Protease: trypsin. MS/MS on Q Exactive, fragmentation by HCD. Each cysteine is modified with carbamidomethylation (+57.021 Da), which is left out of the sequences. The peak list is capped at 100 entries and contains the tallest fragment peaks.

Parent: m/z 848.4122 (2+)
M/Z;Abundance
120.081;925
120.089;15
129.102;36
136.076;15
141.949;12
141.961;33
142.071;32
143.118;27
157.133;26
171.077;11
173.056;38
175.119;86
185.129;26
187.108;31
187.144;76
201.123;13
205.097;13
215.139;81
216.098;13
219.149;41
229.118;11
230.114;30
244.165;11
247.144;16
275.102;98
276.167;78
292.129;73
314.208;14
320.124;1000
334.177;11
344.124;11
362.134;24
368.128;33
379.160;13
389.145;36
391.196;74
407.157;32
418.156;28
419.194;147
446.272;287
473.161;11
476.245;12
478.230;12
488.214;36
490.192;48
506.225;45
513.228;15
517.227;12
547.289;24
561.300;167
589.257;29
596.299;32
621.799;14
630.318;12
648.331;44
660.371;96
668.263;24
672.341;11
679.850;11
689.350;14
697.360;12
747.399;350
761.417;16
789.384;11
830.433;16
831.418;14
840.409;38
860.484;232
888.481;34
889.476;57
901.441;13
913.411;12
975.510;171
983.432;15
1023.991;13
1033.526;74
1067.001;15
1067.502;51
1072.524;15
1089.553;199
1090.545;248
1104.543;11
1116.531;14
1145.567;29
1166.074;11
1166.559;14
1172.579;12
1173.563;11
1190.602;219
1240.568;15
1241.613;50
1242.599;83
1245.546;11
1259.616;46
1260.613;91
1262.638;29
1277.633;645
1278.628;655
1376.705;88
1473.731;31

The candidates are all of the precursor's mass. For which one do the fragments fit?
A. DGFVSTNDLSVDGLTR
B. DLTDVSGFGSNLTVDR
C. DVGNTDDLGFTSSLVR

Answer: A (DGFVSTNDLSVDGLTR). How many b and y ions match? 16 for A, 2 for B and 1 for C.

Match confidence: high
Labelled peaks: 120.081 [F immonium], 173.056 [b2+], 175.119 [y1+], 187.108 [internal VS], 187.144 [internal LT-CO], 201.123 [internal LS], 205.097 [internal GF], 215.139 [internal LT], 216.098 [internal TN], 219.149 [internal FV-CO], 229.118 [internal DL], 247.144 [internal FV], 276.167 [y2+], 292.129 [a3+], 320.124 [b3+], 334.177 [internal FVS], 391.196 [a4+], 418.156 [internal STND], 419.194 [b4+], 446.272 [y4+], 478.230 [a5+], 488.214 [b5-H2O+], 506.225 [b5+], 561.300 [y5+], 589.257 [b6-H2O+], 630.318 [y12-H2O++], 660.371 [y6+], 679.850 [y13-H2O++], 747.399 [y7+], 860.484 [y8+], 975.510 [y9+], 1072.524 [y10-NH3+], 1089.553 [y10+], 1190.602 [y11+], 1259.616 [y12-H2O+], 1260.613 [y12-NH3+], 1277.633 [y12+], 1278.628 [y12+ isotope], 1376.705 [y13+]